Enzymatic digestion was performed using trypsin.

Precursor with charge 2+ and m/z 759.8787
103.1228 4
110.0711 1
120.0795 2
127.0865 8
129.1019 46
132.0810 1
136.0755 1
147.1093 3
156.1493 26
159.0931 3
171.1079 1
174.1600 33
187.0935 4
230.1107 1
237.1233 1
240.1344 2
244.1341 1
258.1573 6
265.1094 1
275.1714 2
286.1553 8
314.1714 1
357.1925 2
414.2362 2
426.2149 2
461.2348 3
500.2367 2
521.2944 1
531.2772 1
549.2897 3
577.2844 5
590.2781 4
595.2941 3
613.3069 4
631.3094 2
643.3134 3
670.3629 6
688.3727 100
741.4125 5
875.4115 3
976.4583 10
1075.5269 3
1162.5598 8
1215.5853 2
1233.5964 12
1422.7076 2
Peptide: VWASVTDAVEGEAGK
Chance of being right: 0.99
PTMs: none
Formula: C66H103N17O24
Error: +4.4 ppm
Backbone bonds with an ion: 8 of 14
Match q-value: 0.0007
Stretches of unproven order: V1-W2, D7-V9, G11-E12, A13-K15
Annotation: y1-18 at 129.10, imm W at 159.09, a2 at 258.16, y3 at 275.17, b2 at 286.16, b3 at 357.19, b4-18 at 426.21, y5 at 461.23, y6 at 590.28, y9 at 875.41, y10 at 976.46, y11 at 1075.53, y12 at 1162.56, y13-18 at 1215.59, y13 at 1233.60